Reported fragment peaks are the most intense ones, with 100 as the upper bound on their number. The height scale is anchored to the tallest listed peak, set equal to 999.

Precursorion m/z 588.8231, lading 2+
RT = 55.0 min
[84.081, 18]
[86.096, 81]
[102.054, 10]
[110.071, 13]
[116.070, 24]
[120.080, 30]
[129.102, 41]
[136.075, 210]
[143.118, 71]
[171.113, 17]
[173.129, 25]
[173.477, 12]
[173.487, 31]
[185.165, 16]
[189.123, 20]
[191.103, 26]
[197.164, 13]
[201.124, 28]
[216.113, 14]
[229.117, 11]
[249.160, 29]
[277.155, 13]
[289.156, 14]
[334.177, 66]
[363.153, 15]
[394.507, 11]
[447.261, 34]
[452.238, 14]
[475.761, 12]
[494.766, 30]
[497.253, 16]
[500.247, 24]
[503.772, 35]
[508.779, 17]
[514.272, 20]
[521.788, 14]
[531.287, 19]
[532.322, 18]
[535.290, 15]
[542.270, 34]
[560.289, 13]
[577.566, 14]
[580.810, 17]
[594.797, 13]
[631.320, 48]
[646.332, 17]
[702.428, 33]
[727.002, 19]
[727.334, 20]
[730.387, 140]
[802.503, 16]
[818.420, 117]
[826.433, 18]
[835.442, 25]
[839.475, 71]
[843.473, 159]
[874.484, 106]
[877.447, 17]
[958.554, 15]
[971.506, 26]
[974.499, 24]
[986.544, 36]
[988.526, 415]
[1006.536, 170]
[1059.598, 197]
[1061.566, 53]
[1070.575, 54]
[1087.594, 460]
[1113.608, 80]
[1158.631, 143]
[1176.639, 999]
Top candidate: GLYIVRGDNVA (very high)
Chemical formula: C52H85N15O16
Theoretical neutral mass: 1175.6299 Da
Error: +1.5 ppm
Explained intensity: 73%
Protein: U6 snRNA-associated Sm-like protein LSm8 (LSM8, O95777)
Position in protein: 58-68
Neutral mass: 1175.632 Da
Order not fixed by the main ion series: G1-L2, G7-D8
Assigned peaks: 189.123 -> y2, 631.320 -> y6, 730.387 -> y7, 843.473 -> y8, 1006.536 -> y9, 503.772 -> y9(2+), 171.113 -> b2, 334.177 -> b3, 447.261 -> b4, 702.428 -> b6, 874.484 -> b8, 988.526 -> b9, 494.766 -> b9(2+), 1087.594 -> b10, 971.506 -> b9-NH3, 1070.575 -> b10-NH3, 535.290 -> b10-H2O(2+), 143.118 -> a2, 1059.598 -> a10, 1176.639 -> prec, 249.160 -> LY-CO internal, 277.155 -> LY internal, 86.096 -> Imm-L/I, 136.075 -> Imm-Y

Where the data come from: The biological source of the sample is Homo sapiens. Sample details: run type: fraction series; strain: SK-N-MC expressing HLA-A*02:01; material: cells; health: Ewing sarcoma; treatment: untreated; extract: HLA class I peptides (bb7.2 immunoprecipitation); fraction: 8. No protease was used to prepare these peptides. Measurements were performed with Orbitrap Fusion as the instrument.